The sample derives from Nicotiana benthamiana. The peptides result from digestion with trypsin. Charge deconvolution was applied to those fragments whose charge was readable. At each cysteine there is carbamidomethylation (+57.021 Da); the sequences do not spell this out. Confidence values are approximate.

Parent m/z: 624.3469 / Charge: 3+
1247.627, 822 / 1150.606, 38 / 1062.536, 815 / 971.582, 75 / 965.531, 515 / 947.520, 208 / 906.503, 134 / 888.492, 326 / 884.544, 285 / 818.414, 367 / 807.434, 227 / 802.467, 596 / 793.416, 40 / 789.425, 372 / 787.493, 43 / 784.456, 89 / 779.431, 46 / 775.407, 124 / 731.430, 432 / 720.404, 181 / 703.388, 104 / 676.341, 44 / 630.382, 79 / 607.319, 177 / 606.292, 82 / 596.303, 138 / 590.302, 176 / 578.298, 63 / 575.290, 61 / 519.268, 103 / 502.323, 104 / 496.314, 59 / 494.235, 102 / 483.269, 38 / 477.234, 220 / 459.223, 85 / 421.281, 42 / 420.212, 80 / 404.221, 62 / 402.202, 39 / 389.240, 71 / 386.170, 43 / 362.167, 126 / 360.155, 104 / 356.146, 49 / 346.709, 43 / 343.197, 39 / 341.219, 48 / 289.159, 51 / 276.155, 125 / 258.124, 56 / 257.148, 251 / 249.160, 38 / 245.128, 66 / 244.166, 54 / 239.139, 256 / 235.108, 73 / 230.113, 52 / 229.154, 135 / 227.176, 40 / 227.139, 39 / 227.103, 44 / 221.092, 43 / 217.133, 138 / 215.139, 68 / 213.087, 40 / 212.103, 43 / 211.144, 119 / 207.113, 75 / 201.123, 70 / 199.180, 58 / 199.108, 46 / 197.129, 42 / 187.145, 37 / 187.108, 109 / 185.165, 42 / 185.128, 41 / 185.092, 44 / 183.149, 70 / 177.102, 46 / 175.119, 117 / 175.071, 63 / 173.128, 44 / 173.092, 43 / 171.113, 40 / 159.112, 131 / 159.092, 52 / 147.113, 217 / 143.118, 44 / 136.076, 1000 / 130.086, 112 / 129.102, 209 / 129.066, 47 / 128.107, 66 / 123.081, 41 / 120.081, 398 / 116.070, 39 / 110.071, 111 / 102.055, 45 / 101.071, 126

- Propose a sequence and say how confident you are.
  VQHELLSVYATQLLEK (99%)

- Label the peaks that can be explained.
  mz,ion
101.071,immonium Q
102.055,immonium E
110.071,immonium H
129.102,y1-H2O
130.086,y1-NH3
136.076,immonium Y
147.113,y1
159.112,SV-CO internal
173.092,AT internal
173.128,LS-CO internal
187.108,SV internal
199.180,LL-CO internal
201.123,LS internal
207.113,YA-CO internal
212.103,TQ-H2O internal
227.176,LL internal
230.113,TQ internal
235.108,YA internal
276.155,y2
343.197,TQL internal
389.240,y3
404.221,b7++
483.269,y8++
494.235,b4
502.323,y4
607.319,b5
630.382,y5
720.404,b6
731.430,y6
784.456,y7-H2O
789.425,b7-H2O
802.467,y7
807.434,b7
888.492,b8-H2O
906.503,b8
947.520,y8-H2O
965.531,y8

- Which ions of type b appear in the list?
  b4, b5, b6, b7 and b8.

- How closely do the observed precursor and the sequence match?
  m/z calculated: 624.3473. Resulting error: -0.6 ppm.

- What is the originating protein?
  Cullin-1 (LOC104229650, A0A1U7WKX4, Nicotiana sylvestris), residues 252 to 267; number of other genes with the same peptide: 3.

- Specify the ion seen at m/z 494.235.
  The ion observed at m/z 494.235 is b4. It represents the first 4 residues (VQHE), charge 1+.